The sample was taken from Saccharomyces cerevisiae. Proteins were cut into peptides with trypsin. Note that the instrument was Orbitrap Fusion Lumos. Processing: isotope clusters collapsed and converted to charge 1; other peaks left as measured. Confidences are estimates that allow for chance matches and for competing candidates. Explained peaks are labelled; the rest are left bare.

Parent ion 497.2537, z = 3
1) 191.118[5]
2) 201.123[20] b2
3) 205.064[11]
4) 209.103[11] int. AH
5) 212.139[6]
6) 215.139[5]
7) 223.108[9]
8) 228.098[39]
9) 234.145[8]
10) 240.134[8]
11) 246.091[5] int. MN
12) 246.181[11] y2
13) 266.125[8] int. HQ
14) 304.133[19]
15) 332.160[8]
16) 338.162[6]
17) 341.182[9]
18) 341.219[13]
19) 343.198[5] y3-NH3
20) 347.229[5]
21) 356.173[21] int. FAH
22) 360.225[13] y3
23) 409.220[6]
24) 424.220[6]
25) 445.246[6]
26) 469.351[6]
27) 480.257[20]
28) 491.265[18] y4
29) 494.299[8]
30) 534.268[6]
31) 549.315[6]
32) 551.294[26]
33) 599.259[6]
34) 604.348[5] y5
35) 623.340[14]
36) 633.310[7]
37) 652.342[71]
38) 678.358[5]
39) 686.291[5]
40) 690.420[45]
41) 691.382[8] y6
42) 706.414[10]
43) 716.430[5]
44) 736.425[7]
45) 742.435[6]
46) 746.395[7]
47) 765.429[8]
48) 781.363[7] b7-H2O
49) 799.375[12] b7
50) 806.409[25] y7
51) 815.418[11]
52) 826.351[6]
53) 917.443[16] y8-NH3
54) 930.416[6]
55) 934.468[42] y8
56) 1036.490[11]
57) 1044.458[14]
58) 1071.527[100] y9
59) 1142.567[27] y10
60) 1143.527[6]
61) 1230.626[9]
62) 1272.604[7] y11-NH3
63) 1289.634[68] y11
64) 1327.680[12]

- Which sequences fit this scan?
  SLFAHQDSIMNVK (confidence 99%)

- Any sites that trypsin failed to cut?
  Missed sites: 0.

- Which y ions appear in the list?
  y2, y3, y4, y5, y6, y7, y8, y9, y10 and y11.

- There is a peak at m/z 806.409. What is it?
  m/z 806.409 = y7; the last 7 residues (DSIMNVK), charge 1+.